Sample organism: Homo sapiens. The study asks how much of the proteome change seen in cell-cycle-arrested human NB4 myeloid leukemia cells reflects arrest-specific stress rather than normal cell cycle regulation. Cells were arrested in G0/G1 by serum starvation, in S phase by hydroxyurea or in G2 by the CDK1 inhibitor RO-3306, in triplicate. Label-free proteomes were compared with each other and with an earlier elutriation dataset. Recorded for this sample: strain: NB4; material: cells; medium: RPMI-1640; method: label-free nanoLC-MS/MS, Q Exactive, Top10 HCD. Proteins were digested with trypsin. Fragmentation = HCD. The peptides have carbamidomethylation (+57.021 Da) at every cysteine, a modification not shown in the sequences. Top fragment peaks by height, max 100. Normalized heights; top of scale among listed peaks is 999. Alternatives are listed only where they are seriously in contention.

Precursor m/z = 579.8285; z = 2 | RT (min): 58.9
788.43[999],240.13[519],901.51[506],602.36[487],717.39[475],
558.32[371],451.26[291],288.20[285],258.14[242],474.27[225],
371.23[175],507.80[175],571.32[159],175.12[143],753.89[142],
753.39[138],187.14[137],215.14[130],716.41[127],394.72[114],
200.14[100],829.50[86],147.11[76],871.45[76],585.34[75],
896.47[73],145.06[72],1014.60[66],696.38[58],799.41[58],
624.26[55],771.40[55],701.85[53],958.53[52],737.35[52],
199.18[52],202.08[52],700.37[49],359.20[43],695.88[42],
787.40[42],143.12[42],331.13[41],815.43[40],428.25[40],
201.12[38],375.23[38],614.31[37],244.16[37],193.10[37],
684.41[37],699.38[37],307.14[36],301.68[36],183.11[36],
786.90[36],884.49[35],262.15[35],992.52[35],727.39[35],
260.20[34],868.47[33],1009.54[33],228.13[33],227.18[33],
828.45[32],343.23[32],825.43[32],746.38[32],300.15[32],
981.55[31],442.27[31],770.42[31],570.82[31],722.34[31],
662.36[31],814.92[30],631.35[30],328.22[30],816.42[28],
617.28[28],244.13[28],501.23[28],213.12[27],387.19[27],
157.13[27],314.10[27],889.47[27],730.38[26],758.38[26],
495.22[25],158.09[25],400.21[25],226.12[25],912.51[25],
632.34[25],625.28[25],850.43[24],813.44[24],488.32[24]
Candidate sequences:
- [+43.0058]-TLLADKGEIR [0.99]
Chemical formula: C49H87N15O17
Calculated monoisotopic mass: 1157.6404 Da
Intensity explained: 63%
Cleavages seen: 8 of 9
Annotation: 145.06 b1, 158.09 y1-NH3, 175.12 y1, 199.18 LL-CO internal, 227.18 LL internal, 240.13 b2-H2O, 244.13 DK internal, 258.14 b2, 288.20 y2, 300.15 LAD internal, 301.68 y5^2, 343.23 a3, 359.20 y6^2, 371.23 b3, 394.72 y7^2, 428.25 LADK internal, 442.27 b4, 451.26 y8^2, 474.27 y4, 507.80 y9^2, 570.82 precursor-H2O^2, 571.32 precursor-NH3^2, 585.34 y5-NH3, 602.36 y5, 699.38 y6-H2O, 700.37 y6-NH3, 717.39 y6, 770.42 y7-H2O, 771.40 y7-NH3, 788.43 y7, 871.45 b8, 884.49 y8-NH3, 901.51 y8, 1014.60 y9